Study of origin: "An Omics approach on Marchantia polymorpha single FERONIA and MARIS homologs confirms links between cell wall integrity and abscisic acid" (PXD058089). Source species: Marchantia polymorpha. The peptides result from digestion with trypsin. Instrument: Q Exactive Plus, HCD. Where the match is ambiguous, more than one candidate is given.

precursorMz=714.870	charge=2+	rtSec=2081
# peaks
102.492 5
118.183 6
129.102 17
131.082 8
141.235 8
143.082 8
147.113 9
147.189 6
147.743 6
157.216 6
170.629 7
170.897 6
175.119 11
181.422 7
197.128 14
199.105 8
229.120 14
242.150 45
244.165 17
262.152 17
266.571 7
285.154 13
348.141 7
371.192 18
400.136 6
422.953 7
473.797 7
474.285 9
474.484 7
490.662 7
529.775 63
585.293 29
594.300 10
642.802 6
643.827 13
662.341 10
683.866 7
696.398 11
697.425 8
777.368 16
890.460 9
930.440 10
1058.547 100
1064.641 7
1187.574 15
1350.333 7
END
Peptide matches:
  AAVEPALDEETRK	0.99
Chemical formula: C60H101N17O23; Monoisotopic mass: 1427.7256 Da; Share of listed intensity explained: 59%; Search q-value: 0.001; Protein's organism: Marchantia polymorpha; Observed mass: 1427.725 Da; Order not shown by the fragments: P5-A6, E9-R12
Interpreted peaks: [(147.113, "y1"), (662.341, "y5"), (777.368, "y6"), (890.460, "y7"), (1058.547, "y9"), (529.775, "y9 2+"), (1187.574, "y10"), (594.300, "y10 2+"), (643.827, "y11 2+"), (143.082, "b2"), (242.150, "b3"), (371.192, "b4"), (129.102, "y1-H2O"), (585.293, "y10-H2O 2+"), (229.120, "internal-VE")]